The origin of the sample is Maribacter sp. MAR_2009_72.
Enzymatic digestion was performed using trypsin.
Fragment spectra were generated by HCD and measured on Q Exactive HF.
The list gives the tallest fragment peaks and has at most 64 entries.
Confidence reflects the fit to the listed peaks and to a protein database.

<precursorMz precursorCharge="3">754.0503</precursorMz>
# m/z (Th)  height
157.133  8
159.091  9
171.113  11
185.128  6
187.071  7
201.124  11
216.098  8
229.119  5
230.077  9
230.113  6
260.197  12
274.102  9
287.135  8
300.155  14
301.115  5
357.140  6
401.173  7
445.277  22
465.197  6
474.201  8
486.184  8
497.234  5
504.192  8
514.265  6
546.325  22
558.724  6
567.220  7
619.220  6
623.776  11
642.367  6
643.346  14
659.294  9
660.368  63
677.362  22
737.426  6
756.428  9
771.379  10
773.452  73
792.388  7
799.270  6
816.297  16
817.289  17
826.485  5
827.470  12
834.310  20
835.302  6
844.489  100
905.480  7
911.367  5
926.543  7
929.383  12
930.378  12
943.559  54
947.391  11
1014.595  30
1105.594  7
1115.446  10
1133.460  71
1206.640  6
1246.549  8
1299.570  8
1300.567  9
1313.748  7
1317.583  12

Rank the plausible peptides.
SGETEDNTIADLAVALNTGQIK, 0.99

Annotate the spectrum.
260.197: y2 | 445.277: y4 | 546.325: y5 | 660.368: y6 | 773.452: y7 | 844.489: y8 | 943.559: y9 | 1014.595: y10 | 1313.748: y13 | 274.102: b3 | 504.192: b5 | 619.220: b6 | 834.310: b8 | 947.391: b9 | 1133.460: b11 | 1246.549: b12 | 1317.583: b13 | 643.346: y6-NH3 | 756.428: y7-NH3 | 826.485: y8-H2O | 827.470: y8-NH3 | 357.140: b4-H2O | 486.184: b5-H2O | 816.297: b8-H2O | 817.289: b8-NH3 | 929.383: b9-H2O | 930.378: b9-NH3 | 1115.446: b11-H2O | 1299.570: b13-H2O | 157.133: int(IA-CO) | 171.113: int(AV) | 185.128: int(IA) | 187.071: int(GE) | 201.124: int(DL-CO) | 216.098: int(NT) | 229.119: int(DL) | 230.077: int(DN) | 287.135: int(TGQ) | 300.155: int(IAD) | 1300.567: b13-H2O M+1